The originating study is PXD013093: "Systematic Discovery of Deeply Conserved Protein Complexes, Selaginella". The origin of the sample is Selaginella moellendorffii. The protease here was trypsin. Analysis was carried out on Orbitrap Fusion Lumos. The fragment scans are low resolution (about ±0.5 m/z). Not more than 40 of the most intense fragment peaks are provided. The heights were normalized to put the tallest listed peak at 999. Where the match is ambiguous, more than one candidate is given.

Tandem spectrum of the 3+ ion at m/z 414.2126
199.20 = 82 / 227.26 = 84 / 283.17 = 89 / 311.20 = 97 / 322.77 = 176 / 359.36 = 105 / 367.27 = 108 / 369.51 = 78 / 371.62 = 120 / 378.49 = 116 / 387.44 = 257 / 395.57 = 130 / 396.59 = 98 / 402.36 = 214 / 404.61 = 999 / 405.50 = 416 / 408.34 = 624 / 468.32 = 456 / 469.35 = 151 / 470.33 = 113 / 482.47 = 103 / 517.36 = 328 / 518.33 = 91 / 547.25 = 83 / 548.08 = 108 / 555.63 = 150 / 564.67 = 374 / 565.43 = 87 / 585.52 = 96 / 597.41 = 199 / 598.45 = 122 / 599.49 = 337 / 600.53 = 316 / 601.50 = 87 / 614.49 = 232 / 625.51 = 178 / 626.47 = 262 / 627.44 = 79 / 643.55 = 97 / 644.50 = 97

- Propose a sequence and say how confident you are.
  {"LKEWSETYGK": "98%"}

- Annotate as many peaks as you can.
  367.27 [y3+], 468.32 [y4+], 597.41 [y5+], 564.67 [y9++], 322.77 [b5++], 387.44 [b6++], 548.08 [b9++], 408.34 [p-H2O+++], 469.35 [y4+ iso1]

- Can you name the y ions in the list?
  y3, y4, y5 and y9.

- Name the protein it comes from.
  Uncharacterized protein (SELMODRAFT_168461, D8R530), residues 683 to 692 (shared; other genes: 1).

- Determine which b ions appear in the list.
  b5, b6 and b9.